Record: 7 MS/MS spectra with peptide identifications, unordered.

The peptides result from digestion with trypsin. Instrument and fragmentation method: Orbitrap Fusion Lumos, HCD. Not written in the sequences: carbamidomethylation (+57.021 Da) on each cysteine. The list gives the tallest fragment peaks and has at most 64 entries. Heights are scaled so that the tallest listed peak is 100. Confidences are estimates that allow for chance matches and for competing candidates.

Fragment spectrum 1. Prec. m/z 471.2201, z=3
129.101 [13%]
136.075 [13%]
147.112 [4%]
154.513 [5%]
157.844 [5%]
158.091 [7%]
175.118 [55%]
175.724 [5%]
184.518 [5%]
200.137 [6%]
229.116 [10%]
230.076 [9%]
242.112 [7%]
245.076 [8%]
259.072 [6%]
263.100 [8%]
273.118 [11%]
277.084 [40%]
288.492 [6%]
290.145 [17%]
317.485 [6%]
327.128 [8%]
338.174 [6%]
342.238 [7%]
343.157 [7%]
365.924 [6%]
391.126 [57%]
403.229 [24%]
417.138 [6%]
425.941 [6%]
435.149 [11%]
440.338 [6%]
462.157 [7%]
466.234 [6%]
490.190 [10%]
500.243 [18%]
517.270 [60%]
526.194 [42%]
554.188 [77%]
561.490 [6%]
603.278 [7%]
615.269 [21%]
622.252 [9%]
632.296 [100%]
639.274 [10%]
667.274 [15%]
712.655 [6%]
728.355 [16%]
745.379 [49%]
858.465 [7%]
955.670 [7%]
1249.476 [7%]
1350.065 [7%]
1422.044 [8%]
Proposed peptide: M(ox)ENYLIDNLDR [99%]
Labelled peaks:
129.101 [13%] (?)
136.075 [13%] (immonium Y)
147.112 [4%] (?)
154.513 [5%] (?)
157.844 [5%] (?)
158.091 [7%] (y1-NH3)
175.118 [55%] (y1)
175.724 [5%] (?)
184.518 [5%] (?)
200.137 [6%] (?)
229.116 [10%] (internal ID)
230.076 [9%] (internal DN)
242.112 [7%] (?)
245.076 [8%] (?)
259.072 [6%] (b2-H2O)
263.100 [8%] (?)
273.118 [11%] (y2-NH3)
277.084 [40%] (b2)
288.492 [6%] (?)
290.145 [17%] (y2)
317.485 [6%] (?)
327.128 [8%] (b3-CH4SO)
338.174 [6%] (?)
342.238 [7%] (?)
343.157 [7%] (internal IDN)
365.924 [6%] (?)
391.126 [57%] (b3)
403.229 [24%] (y3)
417.138 [6%] (?)
425.941 [6%] (?)
435.149 [11%] (?)
440.338 [6%] (?)
462.157 [7%] (?)
466.234 [6%] (?)
490.190 [10%] (b4-CH4SO)
500.243 [18%] (y4-NH3)
517.270 [60%] (y4)
526.194 [42%] (a4)
554.188 [77%] (b4)
561.490 [6%] (?)
603.278 [7%] (b5-CH4SO)
615.269 [21%] (y5-NH3)
622.252 [9%] (?)
632.296 [100%] (y5)
639.274 [10%] (a5)
667.274 [15%] (b5)
712.655 [6%] (?)
728.355 [16%] (y6-NH3)
745.379 [49%] (y6)
858.465 [7%] (y7)
955.670 [7%] (?)
1249.476 [7%] (?)
1350.065 [7%] (?)
1422.044 [8%] (?)

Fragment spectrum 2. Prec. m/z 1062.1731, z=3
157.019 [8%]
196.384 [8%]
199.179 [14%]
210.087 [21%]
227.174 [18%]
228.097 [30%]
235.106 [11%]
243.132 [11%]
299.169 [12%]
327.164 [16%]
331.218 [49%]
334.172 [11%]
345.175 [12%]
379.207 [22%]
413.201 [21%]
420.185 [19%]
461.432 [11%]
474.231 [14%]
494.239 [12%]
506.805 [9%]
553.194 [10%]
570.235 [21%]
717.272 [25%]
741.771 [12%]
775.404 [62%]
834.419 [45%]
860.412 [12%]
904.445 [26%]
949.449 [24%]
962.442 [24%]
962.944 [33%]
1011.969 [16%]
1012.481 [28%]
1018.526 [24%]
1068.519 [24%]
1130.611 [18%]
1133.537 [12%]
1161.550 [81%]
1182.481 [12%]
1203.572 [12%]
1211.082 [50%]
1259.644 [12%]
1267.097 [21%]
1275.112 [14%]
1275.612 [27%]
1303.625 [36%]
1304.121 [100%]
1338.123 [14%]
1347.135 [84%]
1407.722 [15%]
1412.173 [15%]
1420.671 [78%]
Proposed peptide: GTSVFSGQVGELVASELCTVVDDGTMVDRR [90%]
Labelled peaks:
157.019 [8%] (?)
196.384 [8%] (?)
199.179 [14%] (?)
210.087 [21%] (?)
227.174 [18%] (?)
228.097 [30%] (b3-H2O)
235.106 [11%] (internal FS)
243.132 [11%] (internal EL)
299.169 [12%] (?)
327.164 [16%] (b4-H2O)
331.218 [49%] (y2)
334.172 [11%] (internal SVF)
345.175 [12%] (b4)
379.207 [22%] (?)
413.201 [21%] (?)
420.185 [19%] (internal FSGQ)
461.432 [11%] (?)
474.231 [14%] (b5-H2O)
494.239 [12%] (?)
506.805 [9%] (?)
553.194 [10%] (?)
570.235 [21%] (?)
717.272 [25%] (?)
741.771 [12%] (?)
775.404 [62%] (?)
834.419 [45%] (y7)
860.412 [12%] (?)
904.445 [26%] (?)
949.449 [24%] (y8)
962.442 [24%] (y17++)
962.944 [33%] (y17++ isotope)
1011.969 [16%] (y18++)
1012.481 [28%] (?)
1018.526 [24%] (?)
1068.519 [24%] (y19++)
1130.611 [18%] (?)
1133.537 [12%] (?)
1161.550 [81%] (y21++)
1182.481 [12%] (?)
1203.572 [12%] (?)
1211.082 [50%] (y22++)
1259.644 [12%] (?)
1267.097 [21%] (?)
1275.112 [14%] (y23++)
1275.612 [27%] (y23++ isotope)
1303.625 [36%] (y24++)
1304.121 [100%] (y24++ isotope)
1338.123 [14%] (y25-H2O++)
1347.135 [84%] (y25++)
1407.722 [15%] (?)
1412.173 [15%] (?)
1420.671 [78%] (y26++)

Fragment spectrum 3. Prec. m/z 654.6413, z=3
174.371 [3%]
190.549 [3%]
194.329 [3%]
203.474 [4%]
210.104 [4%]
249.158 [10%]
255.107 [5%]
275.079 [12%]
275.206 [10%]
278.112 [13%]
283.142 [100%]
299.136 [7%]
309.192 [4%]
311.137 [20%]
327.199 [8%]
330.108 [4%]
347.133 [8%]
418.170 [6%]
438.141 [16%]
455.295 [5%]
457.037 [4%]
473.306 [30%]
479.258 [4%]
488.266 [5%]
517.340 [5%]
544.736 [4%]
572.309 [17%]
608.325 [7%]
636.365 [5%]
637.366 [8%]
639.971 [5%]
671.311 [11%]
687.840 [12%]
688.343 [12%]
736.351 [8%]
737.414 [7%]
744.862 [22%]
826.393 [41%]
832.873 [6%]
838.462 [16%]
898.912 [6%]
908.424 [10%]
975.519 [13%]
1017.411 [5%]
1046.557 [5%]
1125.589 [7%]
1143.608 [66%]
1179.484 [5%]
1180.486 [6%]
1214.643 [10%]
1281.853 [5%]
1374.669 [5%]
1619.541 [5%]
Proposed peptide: FYYNCAPAHTTYPTKK [99%]
Labelled peaks:
174.371 [3%] (?)
190.549 [3%] (?)
194.329 [3%] (?)
203.474 [4%] (?)
210.104 [4%] (?)
249.158 [10%] (?)
255.107 [5%] (?)
275.079 [12%] (internal NC)
275.206 [10%] (y2)
278.112 [13%] (internal YN)
283.142 [100%] (a2)
299.136 [7%] (?)
309.192 [4%] (internal PTK-H2O)
311.137 [20%] (b2)
327.199 [8%] (internal PTK)
330.108 [4%] (?)
347.133 [8%] (?)
418.170 [6%] (?)
438.141 [16%] (internal YNC)
455.295 [5%] (y4-H2O)
457.037 [4%] (?)
473.306 [30%] (y4)
479.258 [4%] (y8-H2O++)
488.266 [5%] (y8++)
517.340 [5%] (?)
544.736 [4%] (?)
572.309 [17%] (y10++)
608.325 [7%] (?)
636.365 [5%] (y5)
637.366 [8%] (?)
639.971 [5%] (?)
671.311 [11%] (internal PAHTTY)
687.840 [12%] (y12++)
688.343 [12%] (y12++ isotope)
736.351 [8%] (y13-NH3++)
737.414 [7%] (y6)
744.862 [22%] (y13++)
826.393 [41%] (y14++)
832.873 [6%] (?)
838.462 [16%] (y7)
898.912 [6%] (y15-H2O++)
908.424 [10%] (?)
975.519 [13%] (y8)
1017.411 [5%] (?)
1046.557 [5%] (y9)
1125.589 [7%] (y10-H2O)
1143.608 [66%] (y10)
1179.484 [5%] (?)
1180.486 [6%] (?)
1214.643 [10%] (y11)
1281.853 [5%] (?)
1374.669 [5%] (y12)
1619.541 [5%] (?)

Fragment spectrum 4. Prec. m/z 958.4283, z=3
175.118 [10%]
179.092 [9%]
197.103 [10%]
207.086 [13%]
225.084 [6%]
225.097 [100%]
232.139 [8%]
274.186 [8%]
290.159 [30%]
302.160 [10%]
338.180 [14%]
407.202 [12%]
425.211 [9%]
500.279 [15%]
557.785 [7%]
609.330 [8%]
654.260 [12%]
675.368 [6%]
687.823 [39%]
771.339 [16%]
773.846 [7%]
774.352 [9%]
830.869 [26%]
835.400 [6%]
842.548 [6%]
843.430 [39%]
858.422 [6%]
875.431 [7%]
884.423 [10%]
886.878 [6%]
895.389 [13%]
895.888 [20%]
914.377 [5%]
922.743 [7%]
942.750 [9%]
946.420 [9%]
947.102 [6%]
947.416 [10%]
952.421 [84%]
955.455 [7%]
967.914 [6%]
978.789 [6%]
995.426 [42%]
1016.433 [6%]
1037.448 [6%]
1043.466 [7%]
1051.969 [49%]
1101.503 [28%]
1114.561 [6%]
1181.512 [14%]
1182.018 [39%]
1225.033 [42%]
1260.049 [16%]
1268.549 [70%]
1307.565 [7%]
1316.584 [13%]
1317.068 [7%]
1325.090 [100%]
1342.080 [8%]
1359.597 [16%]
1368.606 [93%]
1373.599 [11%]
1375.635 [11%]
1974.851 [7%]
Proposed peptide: HSLSSCVIAEENGDMERDYAYTIGR [99%]
Labelled peaks:
175.118 [10%] (y1)
179.092 [9%] (?)
197.103 [10%] (a2)
207.086 [13%] (b2-H2O)
225.084 [6%] (?)
225.097 [100%] (b2)
232.139 [8%] (y2)
274.186 [8%] (?)
290.159 [30%] (?)
302.160 [10%] (?)
338.180 [14%] (b3)
407.202 [12%] (b4-H2O)
425.211 [9%] (b4)
500.279 [15%] (?)
557.785 [7%] (y9++)
609.330 [8%] (y5)
654.260 [12%] (b6-H2O)
675.368 [6%] (?)
687.823 [39%] (y11++)
771.339 [16%] (b7)
773.846 [7%] (y13++)
774.352 [9%] (y13++ isotope)
830.869 [26%] (y14++)
835.400 [6%] (?)
842.548 [6%] (?)
843.430 [39%] (y7)
858.422 [6%] (?)
875.431 [7%] (?)
884.423 [10%] (b8)
886.878 [6%] (y15-NH3++)
895.389 [13%] (y15++)
895.888 [20%] (y15++ isotope)
914.377 [5%] (?)
922.743 [7%] (?)
942.750 [9%] (?)
946.420 [9%] (?)
947.102 [6%] (?)
947.416 [10%] (?)
952.421 [84%] (prec-H2O+++)
955.455 [7%] (b9)
967.914 [6%] (?)
978.789 [6%] (?)
995.426 [42%] (y17++)
1016.433 [6%] (?)
1037.448 [6%] (?)
1043.466 [7%] (?)
1051.969 [49%] (y18++)
1101.503 [28%] (y19++)
1114.561 [6%] (y9)
1181.512 [14%] (y20++)
1182.018 [39%] (?)
1225.033 [42%] (y21++)
1260.049 [16%] (?)
1268.549 [70%] (y22++)
1307.565 [7%] (?)
1316.584 [13%] (y23-NH3++)
1317.068 [7%] (?)
1325.090 [100%] (y23++)
1342.080 [8%] (?)
1359.597 [16%] (y24-H2O++)
1368.606 [93%] (y24++)
1373.599 [11%] (?)
1375.635 [11%] (?)
1974.851 [7%] (?)

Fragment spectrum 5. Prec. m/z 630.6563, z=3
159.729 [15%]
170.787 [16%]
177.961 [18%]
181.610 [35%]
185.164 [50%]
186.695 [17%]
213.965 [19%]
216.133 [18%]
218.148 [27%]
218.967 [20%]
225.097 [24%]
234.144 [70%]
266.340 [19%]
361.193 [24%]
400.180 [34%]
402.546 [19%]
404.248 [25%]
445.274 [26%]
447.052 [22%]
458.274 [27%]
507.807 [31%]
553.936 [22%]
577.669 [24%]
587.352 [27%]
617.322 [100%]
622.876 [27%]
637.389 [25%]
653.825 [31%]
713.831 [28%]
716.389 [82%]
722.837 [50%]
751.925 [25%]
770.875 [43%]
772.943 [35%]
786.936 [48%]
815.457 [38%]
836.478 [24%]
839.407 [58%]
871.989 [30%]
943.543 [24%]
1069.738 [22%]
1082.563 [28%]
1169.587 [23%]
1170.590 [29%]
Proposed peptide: LVHSFHSYFLRPGDSK [90%]
Labelled peaks:
159.729 [15%] (?)
170.787 [16%] (?)
177.961 [18%] (?)
181.610 [35%] (?)
185.164 [50%] (a2)
186.695 [17%] (?)
213.965 [19%] (?)
216.133 [18%] (y2-H2O)
218.148 [27%] (?)
218.967 [20%] (?)
225.097 [24%] (?)
234.144 [70%] (y2)
266.340 [19%] (?)
361.193 [24%] (b6++)
400.180 [34%] (?)
402.546 [19%] (?)
404.248 [25%] (?)
445.274 [26%] (?)
447.052 [22%] (?)
458.274 [27%] (?)
507.807 [31%] (?)
553.936 [22%] (?)
577.669 [24%] (?)
587.352 [27%] (?)
617.322 [100%] (?)
622.876 [27%] (?)
637.389 [25%] (?)
653.825 [31%] (y11++)
713.831 [28%] (?)
716.389 [82%] (?)
722.837 [50%] (?)
751.925 [25%] (?)
770.875 [43%] (y13++)
772.943 [35%] (?)
786.936 [48%] (?)
815.457 [38%] (?)
836.478 [24%] (?)
839.407 [58%] (y14++)
871.989 [30%] (?)
943.543 [24%] (?)
1069.738 [22%] (?)
1082.563 [28%] (y9)
1169.587 [23%] (y10)
1170.590 [29%] (y10 isotope)

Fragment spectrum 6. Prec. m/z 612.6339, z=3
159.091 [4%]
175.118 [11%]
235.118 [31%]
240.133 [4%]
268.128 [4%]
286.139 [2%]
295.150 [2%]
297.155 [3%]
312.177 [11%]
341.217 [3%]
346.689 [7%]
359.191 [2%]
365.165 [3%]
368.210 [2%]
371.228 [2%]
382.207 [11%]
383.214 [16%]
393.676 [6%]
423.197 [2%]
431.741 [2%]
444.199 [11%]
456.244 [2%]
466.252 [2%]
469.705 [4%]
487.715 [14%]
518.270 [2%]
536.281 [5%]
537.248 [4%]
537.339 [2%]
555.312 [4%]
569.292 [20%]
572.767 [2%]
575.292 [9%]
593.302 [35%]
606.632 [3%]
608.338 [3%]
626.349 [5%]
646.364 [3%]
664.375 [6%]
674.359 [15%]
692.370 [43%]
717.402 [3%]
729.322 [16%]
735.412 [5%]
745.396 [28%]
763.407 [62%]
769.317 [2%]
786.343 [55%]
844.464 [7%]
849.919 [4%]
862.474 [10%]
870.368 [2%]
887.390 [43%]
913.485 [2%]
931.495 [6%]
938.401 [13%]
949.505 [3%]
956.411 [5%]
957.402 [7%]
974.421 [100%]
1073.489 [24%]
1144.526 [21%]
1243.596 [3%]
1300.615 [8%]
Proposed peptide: HPSTIGVAVSTGCWAHR [99%]
Labelled peaks:
159.091 [4%] (immonium W)
175.118 [11%] (y1)
235.118 [31%] (b2)
240.133 [4%] (?)
268.128 [4%] (internal PST-H2O)
286.139 [2%] (internal PST)
295.150 [2%] (y2-NH3)
297.155 [3%] (b6++)
312.177 [11%] (y2)
341.217 [3%] (internal IGVA)
346.689 [7%] (b7++)
359.191 [2%] (internal STIG)
365.165 [3%] (y5++)
368.210 [2%] (?)
371.228 [2%] (internal TIGV)
382.207 [11%] (b8++)
383.214 [16%] (y3)
393.676 [6%] (y6++)
423.197 [2%] (b4)
431.741 [2%] (b9++)
444.199 [11%] (y7++)
456.244 [2%] (internal PSTIG)
466.252 [2%] (b10-H2O++)
469.705 [4%] (?)
487.715 [14%] (y8++)
518.270 [2%] (b5-H2O)
536.281 [5%] (b5)
537.248 [4%] (y9++)
537.339 [2%] (?)
555.312 [4%] (internal PSTIGV)
569.292 [20%] (y4)
572.767 [2%] (y10++)
575.292 [9%] (b6-H2O)
593.302 [35%] (b6)
606.632 [3%] (prec-H2O+++)
608.338 [3%] (?)
626.349 [5%] (?)
646.364 [3%] (?)
664.375 [6%] (a7)
674.359 [15%] (b7-H2O)
692.370 [43%] (b7)
717.402 [3%] (?)
729.322 [16%] (y5)
735.412 [5%] (a8)
745.396 [28%] (b8-H2O)
763.407 [62%] (b8)
769.317 [2%] (y6-NH3)
786.343 [55%] (y6)
844.464 [7%] (b9-H2O)
849.919 [4%] (y16++)
862.474 [10%] (b9)
870.368 [2%] (y7-NH3)
887.390 [43%] (y7)
913.485 [2%] (?)
931.495 [6%] (b10-H2O)
938.401 [13%] (?)
949.505 [3%] (b10)
956.411 [5%] (y8-H2O)
957.402 [7%] (y8-NH3)
974.421 [100%] (y8)
1073.489 [24%] (y9)
1144.526 [21%] (y10)
1243.596 [3%] (y11)
1300.615 [8%] (y12)

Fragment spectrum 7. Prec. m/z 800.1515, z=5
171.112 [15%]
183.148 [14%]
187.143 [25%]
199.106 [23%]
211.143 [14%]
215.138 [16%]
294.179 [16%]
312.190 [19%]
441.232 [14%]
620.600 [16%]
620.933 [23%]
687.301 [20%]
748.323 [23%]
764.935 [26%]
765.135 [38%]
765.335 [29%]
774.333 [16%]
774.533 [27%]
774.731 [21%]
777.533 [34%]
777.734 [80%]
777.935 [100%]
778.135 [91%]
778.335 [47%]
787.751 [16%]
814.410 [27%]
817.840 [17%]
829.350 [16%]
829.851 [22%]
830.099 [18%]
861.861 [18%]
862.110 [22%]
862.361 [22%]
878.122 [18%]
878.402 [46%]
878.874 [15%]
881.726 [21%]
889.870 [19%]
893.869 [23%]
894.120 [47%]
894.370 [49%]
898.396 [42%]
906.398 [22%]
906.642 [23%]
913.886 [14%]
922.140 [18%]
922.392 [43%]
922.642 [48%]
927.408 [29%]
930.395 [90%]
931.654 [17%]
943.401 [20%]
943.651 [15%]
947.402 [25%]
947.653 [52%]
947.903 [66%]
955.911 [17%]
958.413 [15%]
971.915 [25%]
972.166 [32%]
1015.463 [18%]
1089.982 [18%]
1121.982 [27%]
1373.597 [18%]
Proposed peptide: IPTLEECDVCHGSGAKPGTQPQTCPTCHGSGQVQM(ox)R [90%]
Labelled peaks:
171.112 [15%] (?)
183.148 [14%] (a2)
187.143 [25%] (?)
199.106 [23%] (?)
211.143 [14%] (b2)
215.138 [16%] (?)
294.179 [16%] (b3-H2O)
312.190 [19%] (b3)
441.232 [14%] (internal PTLE)
620.600 [16%] (y16+++)
620.933 [23%] (y16+++ isotope)
687.301 [20%] (y12++)
748.323 [23%] (y20+++)
764.935 [26%] (?)
765.135 [38%] (?)
765.335 [29%] (?)
774.333 [16%] (?)
774.533 [27%] (?)
774.731 [21%] (?)
777.533 [34%] (y35^5)
777.734 [80%] (y35^5 isotope)
777.935 [100%] (y35^5 2nd isotope)
778.135 [91%] (y35^5 3rd isotope)
778.335 [47%] (?)
787.751 [16%] (?)
814.410 [27%] (y8-CH4SO)
817.840 [17%] (y14++)
829.350 [16%] (?)
829.851 [22%] (?)
830.099 [18%] (?)
861.861 [18%] (?)
862.110 [22%] (?)
862.361 [22%] (?)
878.122 [18%] (?)
878.402 [46%] (y8)
878.874 [15%] (?)
881.726 [21%] (y25+++)
889.870 [19%] (?)
893.869 [23%] (?)
894.120 [47%] (?)
894.370 [49%] (?)
898.396 [42%] (y16-CH4SO++)
906.398 [22%] (?)
906.642 [23%] (?)
913.886 [14%] (?)
922.140 [18%] (?)
922.392 [43%] (?)
922.642 [48%] (?)
927.408 [29%] (y26+++)
930.395 [90%] (y16++)
931.654 [17%] (?)
943.401 [20%] (?)
943.651 [15%] (?)
947.402 [25%] (?)
947.653 [52%] (?)
947.903 [66%] (?)
955.911 [17%] (?)
958.413 [15%] (b8)
971.915 [25%] (?)
972.166 [32%] (?)
1015.463 [18%] (y9)
1089.982 [18%] (y20-CH4SO++)
1121.982 [27%] (y20++)
1373.597 [18%] (y12)